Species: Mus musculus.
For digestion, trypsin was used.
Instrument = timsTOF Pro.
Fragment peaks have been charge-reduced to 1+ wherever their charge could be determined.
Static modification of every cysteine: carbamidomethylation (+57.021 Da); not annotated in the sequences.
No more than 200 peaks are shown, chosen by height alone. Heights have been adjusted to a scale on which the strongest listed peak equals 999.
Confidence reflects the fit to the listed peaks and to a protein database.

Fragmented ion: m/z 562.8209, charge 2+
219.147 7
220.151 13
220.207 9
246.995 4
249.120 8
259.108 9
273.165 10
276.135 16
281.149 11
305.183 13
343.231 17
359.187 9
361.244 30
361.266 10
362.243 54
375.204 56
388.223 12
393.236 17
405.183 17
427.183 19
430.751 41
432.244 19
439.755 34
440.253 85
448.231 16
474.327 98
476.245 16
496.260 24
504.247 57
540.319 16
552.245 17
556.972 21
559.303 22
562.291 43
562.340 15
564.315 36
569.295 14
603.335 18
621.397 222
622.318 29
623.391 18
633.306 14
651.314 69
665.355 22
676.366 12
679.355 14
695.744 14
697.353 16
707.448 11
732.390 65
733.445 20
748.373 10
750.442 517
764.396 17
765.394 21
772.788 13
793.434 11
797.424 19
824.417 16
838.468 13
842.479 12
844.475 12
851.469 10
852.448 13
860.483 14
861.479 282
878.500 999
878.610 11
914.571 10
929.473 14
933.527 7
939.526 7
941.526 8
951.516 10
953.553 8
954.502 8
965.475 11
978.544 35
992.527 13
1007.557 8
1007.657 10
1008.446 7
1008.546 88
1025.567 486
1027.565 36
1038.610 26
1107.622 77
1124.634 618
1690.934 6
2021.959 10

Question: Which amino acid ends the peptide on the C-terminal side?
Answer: Lysine, i.e. K.

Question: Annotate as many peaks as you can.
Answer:
- y2, 361.244
- y3, 474.327
- y4, 621.397
- y5, 750.442
- y6, 878.500
- y6(2+), 439.755
- y7, 1025.567
- b3, 375.204
- b4, 504.247
- b5, 651.314
- b6, 764.396
- b7, 978.544
- y2-H2O, 343.231
- y6-H2O, 860.483
- y6-NH3, 861.479
- y6-H2O(2+), 430.751
- y7-H2O, 1007.557
- y7-NH3, 1008.546
- b5-H2O, 633.306
- a2, 219.147
- p, 1124.634
- FQ internal, 276.135
- FQEF internal, 552.245

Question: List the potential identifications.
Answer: VFQEFIK(+86.04)K (probable)

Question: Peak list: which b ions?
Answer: b3, b4, b5, b6 and b7.